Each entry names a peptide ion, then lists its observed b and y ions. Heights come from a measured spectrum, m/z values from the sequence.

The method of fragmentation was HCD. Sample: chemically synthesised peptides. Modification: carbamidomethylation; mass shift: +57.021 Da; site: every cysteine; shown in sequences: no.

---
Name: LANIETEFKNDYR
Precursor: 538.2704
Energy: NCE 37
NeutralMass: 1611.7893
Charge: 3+
MZ: [338.182, 842.416, 567.252, 1072.506, 1201.548, 695.347, 185.128, 971.458, 536.757, 299.171, 175.119, 601.278, 421.711, 657.820, 750.360, 714.841, 453.209, 348.177, 1314.632, 486.233]
I: [100, 65, 61, 60, 51, 48, 42, 37, 27, 26, 26, 23, 16, 15, 14, 14, 12, 7, 2, 2]
annotation: ["y2", "y6", "y4", "y8", "y9", "y5", "b2", "y7", "y8++", "b3", "y1", "y9++", "y6++", "y10++", "y12++", "y11++", "y3", "y5++", "y10", "y7++"]

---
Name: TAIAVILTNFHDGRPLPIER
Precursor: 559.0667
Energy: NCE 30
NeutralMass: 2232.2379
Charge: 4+
MZ: [776.405, 832.947, 889.489, 173.092, 593.328, 555.634, 650.030, 626.351, 725.881, 286.176, 469.283, 517.939, 595.325, 939.023, 357.213, 668.860, 974.542, 526.796, 937.558, 175.119, 687.725, 456.282, 724.435, 484.257, 644.035, 514.298, 313.191, 446.242, 569.366, 397.219]
I: [100, 99, 51, 49, 47, 39, 31, 31, 31, 24, 22, 18, 15, 13, 12, 11, 7, 6, 6, 5, 5, 5, 5, 5, 3, 3, 2, 2, 2, 1]
annotation: ["y13++", "y14++", "y15++", "b2", "y15+++", "y14+++", "y17+++", "y16+++", "y12++", "b3", "y8++", "y13+++", "y10++", "y16++", "b4", "y11++", "y17++", "y9++", "y8", "y1", "y18+++", "b5", "y6", "y12+++", "b18+++", "y4", "y8+++", "y11+++", "b6", "y10+++"]

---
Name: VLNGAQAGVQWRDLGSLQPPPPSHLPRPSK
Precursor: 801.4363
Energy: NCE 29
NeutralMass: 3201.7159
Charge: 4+
MZ: [655.372, 213.160, 1309.738, 558.320, 606.846, 1212.685, 874.142, 1115.632, 997.528, 850.463, 959.514, 327.203, 916.828, 711.378, 1018.579, 584.352, 455.261, 798.433, 754.902, 437.251, 826.929, 883.471, 654.357, 147.113, 384.224]
I: [100, 22, 17, 15, 14, 12, 10, 10, 9, 9, 7, 7, 6, 6, 5, 4, 4, 3, 3, 2, 2, 2, 2, 2, 2]
annotation: ["y12++", "b2", "y12", "y10++", "y11++", "y11", "y24+++", "y10", "y28+++", "y23+++", "y27+++", "b3", "y25+++", "b8", "y9", "y5", "b5", "y21+++", "b14++", "y12+++", "b16++", "b17++", "b7", "y1", "b4"]

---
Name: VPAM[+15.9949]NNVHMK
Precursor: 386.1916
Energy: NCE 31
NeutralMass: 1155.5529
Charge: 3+
MZ: [415.212, 278.153, 147.113, 742.355, 742.366, 643.287, 514.281, 628.324, 529.244, 529.250, 960.439, 445.205, 480.723, 440.211, 889.402, 197.128]
I: [100, 83, 71, 57, 57, 46, 37, 30, 24, 24, 22, 21, 19, 18, 17, 16]
annotation: ["y3", "y2", "y1", "b7", "y6", "b6", "y4", "y5", "b5", "y9++", "y8", "y7++", "y8++", "b8++", "y7", "b2"]

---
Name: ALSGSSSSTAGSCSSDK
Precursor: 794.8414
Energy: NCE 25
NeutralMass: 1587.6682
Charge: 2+
MZ: [702.781, 740.288, 1086.437, 1173.469, 999.405, 1404.554, 912.373, 759.323, 811.325, 1317.522, 185.128, 436.204, 1260.501, 596.234]
I: [100, 65, 55, 50, 49, 41, 35, 25, 24, 23, 22, 18, 17, 17]
annotation: ["y15++", "y7", "y11", "y12", "y10", "y15", "y9", "y16++", "y8", "y14", "b2", "y4", "y13", "y5"]